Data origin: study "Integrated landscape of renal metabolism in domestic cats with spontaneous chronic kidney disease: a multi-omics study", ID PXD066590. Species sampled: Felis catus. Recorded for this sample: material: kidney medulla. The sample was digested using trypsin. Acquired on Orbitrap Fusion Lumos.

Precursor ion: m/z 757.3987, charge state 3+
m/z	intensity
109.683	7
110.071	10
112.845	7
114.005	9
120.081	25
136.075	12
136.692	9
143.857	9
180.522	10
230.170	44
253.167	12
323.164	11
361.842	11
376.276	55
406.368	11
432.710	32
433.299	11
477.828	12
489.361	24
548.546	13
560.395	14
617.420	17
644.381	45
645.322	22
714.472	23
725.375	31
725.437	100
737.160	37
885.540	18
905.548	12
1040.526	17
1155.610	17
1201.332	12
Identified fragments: 120.081 (F immonium) | 230.170 (intact tag) | 376.276 (y1) | 489.361 (y2) | 560.395 (y3) | 617.420 (y4) | 714.472 (y5) | 885.540 (y8)
Ranked matches:
#1 [+229.1629]-GTM[+15.9949]GSNALSFSSGGGPGAIK[+229.1629] (prob. 90%)
Modified residues: a TMT 6/10/11-plex tag on the N-terminus, oxidation on M3 and a TMT 6/10/11-plex tag on K20
Elemental formula: C91[13C]8H162N24[15N]2O32S
Calculated mass: 2269.1778 Da
Intensity explained: 31%
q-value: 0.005
From protein: Keratin, type II cytoskeletal 7 (KRT7, A0ABI8AL73)
Neutral mass: 2269.174 Da
Order not shown by the fragments: G1-S12